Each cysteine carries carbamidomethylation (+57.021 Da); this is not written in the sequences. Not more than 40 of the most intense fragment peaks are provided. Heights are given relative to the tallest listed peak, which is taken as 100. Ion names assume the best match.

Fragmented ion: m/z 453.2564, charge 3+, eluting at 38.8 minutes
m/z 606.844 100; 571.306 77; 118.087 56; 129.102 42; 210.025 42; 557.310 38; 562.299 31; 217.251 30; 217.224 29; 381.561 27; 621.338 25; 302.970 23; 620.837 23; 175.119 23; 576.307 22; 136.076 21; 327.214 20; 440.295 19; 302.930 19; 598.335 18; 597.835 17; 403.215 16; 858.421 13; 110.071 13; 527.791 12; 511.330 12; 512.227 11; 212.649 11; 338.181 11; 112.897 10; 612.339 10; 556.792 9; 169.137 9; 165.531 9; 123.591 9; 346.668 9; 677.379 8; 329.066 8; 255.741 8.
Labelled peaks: 118.087 y1; 327.214 b3; 440.295 b4; 511.330 b5; 527.791 b10^2+; 562.299 b11-18^2+; 571.306 b11^2+; 612.339 b12-17^2+; 620.837 b12^2+; 621.338 b12^2+ iso1
Call: RAVLASGNRESVV, confident
Modifications: none | Mass error: +0.0 ppm | Explained intensity: 32% | Bond coverage: 6 of 12 | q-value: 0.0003 | Observed mass: 1356.747 Da

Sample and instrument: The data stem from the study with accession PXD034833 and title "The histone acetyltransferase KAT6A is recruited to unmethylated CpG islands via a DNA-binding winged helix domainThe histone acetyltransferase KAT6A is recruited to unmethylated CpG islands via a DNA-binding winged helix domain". The sample was taken from Homo sapiens. Sample details: strain: HEK293; material: cells; extract: FLAG immunoprecipitation. Peptides were produced with trypsin as the protease. Spectra were acquired by HCD fragmentation; the instrument was Q Exactive HF.